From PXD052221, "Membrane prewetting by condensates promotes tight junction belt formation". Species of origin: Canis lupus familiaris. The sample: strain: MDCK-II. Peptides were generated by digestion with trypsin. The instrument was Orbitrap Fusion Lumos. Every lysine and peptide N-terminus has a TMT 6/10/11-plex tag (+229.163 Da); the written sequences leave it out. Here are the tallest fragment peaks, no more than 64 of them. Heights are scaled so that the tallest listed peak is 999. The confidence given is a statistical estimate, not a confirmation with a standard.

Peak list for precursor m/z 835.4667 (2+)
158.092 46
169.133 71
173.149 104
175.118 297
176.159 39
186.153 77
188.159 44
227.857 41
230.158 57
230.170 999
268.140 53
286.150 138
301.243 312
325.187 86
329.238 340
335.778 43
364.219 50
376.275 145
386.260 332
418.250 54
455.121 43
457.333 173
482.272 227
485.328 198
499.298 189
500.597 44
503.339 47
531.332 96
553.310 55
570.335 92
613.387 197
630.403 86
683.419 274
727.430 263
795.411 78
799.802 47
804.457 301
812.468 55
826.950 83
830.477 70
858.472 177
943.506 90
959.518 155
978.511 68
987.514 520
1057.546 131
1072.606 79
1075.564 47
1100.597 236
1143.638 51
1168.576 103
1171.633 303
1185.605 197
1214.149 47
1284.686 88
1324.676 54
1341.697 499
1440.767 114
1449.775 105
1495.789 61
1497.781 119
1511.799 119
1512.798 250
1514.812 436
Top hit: VGVQNMELAPVQR
ID confidence: 99%
Calculated mass: 1668.9184 Da; Error: +0.3 ppm; Matched intensity: 70%; Bond coverage: 10 of 12; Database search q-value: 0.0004; Stretches of unproven order: P10-Q12
Matched peaks: 158.092 y1-NH3 | 175.118 y1 | 230.170 intact tag | 286.150 y2-NH3 | 301.243 a1 | 325.187 int(PVQ) | 329.238 b1 | 386.260 b2 | 457.333 a3 | 482.272 y4-NH3 | 485.328 b3 | 499.298 y4 | 553.310 y5-NH3 | 570.335 y5 | 613.387 b4 | 683.419 y6 | 727.430 b5 | 812.468 y7 | 826.950 parent-NH3++ | 830.477 a6 | 858.472 b6 | 943.506 y8 | 959.518 a7 | 987.514 b7 | 1057.546 y9 | 1072.606 a8 | 1100.597 b8 | 1143.638 a9 | 1168.576 y10-NH3 | 1171.633 b9 | 1185.605 y10 | 1324.676 y12-NH3 | 1341.697 y12